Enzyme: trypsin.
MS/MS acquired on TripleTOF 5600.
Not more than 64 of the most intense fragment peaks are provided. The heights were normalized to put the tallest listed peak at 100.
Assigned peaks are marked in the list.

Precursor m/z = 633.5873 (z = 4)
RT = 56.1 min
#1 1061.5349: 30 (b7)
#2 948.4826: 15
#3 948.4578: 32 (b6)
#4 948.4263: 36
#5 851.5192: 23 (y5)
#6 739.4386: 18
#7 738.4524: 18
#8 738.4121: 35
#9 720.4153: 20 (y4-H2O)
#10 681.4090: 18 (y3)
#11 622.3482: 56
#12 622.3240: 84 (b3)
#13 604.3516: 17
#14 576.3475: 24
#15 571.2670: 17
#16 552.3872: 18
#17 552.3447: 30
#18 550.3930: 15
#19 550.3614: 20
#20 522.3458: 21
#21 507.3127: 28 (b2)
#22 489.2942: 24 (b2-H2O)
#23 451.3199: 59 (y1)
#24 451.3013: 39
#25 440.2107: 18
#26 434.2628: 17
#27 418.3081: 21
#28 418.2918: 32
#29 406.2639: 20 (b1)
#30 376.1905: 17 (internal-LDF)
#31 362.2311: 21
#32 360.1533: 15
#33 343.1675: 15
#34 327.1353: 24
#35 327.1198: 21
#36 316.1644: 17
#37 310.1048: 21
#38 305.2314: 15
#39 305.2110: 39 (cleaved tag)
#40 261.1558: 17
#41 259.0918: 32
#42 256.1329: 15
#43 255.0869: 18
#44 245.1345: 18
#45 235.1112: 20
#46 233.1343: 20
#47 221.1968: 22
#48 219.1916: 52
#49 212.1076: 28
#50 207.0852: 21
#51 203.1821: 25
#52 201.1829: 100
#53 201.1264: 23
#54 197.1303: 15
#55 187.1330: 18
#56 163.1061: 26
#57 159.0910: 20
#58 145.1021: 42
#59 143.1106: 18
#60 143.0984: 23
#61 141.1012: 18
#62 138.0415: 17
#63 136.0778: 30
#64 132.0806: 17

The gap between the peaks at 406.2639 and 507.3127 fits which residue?
The gap amounts to 101.0488; the matching residue is threonine (T) at residue mass 101.0477.

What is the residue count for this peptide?
The peptide has 17 residues.

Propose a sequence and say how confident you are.
[+304.2054]-TTDPNDLMLDFLLGETK[+304.2054] (0.99)

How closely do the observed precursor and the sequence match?
Expected m/z 633.5935; deviation -9.8 ppm.

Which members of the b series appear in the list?
b1, b2, b3, b6 and b7.

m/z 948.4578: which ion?
At m/z 948.4578 the ion is b6, which denotes the first 6 residues (TTDPND), charge 1+.

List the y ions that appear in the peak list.
y1, y3 and y5.